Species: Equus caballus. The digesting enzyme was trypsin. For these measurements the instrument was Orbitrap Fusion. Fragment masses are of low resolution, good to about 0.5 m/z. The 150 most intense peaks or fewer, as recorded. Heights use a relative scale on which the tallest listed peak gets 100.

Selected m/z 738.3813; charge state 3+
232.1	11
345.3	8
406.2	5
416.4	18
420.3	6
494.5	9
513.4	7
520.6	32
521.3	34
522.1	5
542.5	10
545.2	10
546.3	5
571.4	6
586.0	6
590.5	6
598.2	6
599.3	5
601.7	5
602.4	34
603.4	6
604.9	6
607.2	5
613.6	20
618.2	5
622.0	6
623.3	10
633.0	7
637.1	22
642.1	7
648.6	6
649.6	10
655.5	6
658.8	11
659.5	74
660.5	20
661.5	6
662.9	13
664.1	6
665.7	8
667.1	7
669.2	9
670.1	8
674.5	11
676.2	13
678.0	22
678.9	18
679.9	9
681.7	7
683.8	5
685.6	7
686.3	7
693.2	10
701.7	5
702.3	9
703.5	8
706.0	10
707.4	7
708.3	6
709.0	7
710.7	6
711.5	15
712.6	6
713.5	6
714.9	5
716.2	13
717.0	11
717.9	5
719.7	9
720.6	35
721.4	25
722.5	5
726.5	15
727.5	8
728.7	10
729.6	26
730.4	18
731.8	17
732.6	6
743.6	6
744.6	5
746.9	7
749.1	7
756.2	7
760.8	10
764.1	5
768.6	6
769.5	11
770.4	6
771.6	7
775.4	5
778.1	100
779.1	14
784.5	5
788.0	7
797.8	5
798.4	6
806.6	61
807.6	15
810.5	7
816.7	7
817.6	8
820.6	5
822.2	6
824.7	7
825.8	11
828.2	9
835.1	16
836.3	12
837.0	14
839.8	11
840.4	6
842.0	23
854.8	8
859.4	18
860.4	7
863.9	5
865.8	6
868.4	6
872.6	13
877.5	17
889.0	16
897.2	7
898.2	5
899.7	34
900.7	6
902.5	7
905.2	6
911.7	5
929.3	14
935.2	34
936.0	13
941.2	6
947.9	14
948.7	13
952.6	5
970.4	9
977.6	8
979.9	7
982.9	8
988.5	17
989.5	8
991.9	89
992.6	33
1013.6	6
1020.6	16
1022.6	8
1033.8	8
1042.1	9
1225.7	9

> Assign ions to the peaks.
{"232.1": "y2+", "345.3": "y3+", "416.4": "y4+", "542.5": "b6+", "545.2": "y5+", "602.4": "y6+", "603.4": "y6+ isotope", "613.6": "b12++", "659.5": "y7+", "660.5": "y7+ isotope", "678.0": "b13++", "730.4": "y8+", "778.1": "b15++", "806.6": "b16++", "835.1": "b17++", "859.4": "y9+", "860.4": "y9+ isotope", "899.7": "b18++", "929.3": "y18++", "935.2": "b19++", "988.5": "y10+", "989.5": "y10+ isotope", "991.9": "b20++", "1225.7": "b12+"}

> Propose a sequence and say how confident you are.
AAITNAWGKVNVEEAGGEALGR
Probability: 99%
Close rivals: -

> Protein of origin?
Globin B1 (LOC100068926, F6RF57), residues 10 to 31; it is shared, with other genes numbering 2.